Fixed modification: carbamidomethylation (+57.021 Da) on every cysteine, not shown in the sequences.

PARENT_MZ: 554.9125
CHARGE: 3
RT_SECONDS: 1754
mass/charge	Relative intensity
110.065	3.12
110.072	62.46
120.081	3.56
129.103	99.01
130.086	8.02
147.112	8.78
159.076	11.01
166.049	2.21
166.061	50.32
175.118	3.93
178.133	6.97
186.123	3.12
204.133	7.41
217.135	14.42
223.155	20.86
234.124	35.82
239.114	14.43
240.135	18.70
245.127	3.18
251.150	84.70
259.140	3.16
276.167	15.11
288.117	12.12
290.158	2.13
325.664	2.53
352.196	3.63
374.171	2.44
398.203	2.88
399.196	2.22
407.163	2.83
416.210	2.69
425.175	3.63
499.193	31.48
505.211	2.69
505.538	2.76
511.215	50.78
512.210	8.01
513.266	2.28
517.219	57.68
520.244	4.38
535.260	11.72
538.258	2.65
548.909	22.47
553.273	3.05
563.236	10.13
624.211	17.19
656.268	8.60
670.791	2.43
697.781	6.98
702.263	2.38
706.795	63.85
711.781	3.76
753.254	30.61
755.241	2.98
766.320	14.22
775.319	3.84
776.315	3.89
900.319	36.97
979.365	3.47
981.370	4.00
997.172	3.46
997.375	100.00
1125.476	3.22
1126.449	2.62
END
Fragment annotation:
- y_7, 997.375
- b_2, 251.150
- y_11²⁺, 706.795
- imm(H), 110.072
- y_12³⁺, 517.219
- y_6, 900.319
- y_7²⁺, 499.193
- y_5, 753.254
- prec-H2O³⁺, 548.909
- a_2, 223.155
- y_4, 624.211
- y_12-H2O²⁺, 766.320
- int. TGE, 288.117
- int. TG, 159.076
- y_8²⁺, 563.236
- y_10²⁺, 656.268
- y_11-H2O²⁺, 697.781
- b_5-H2O, 520.244
- y_12²⁺, 775.319
- int. HTGE, 425.175
- b_3, 352.196
- imm(F), 120.081
- y_7-H2O, 979.365
- y_8, 1125.476
- int. PF, 245.127
- int. TGEK, 416.210
- b_5, 538.258
Possible sequences:
1) IHTGEKPFECREC, probable, 90%
Modifications: only the fixed ones
Elemental formula: C69H107N21O23S2
Calculated mass: 1661.7290 Da
Bonds covered: 8 of 12
Order taken from the database: G4-E5, C10-C13

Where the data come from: The sample comes from Homo sapiens. Fragmentation method: HCD.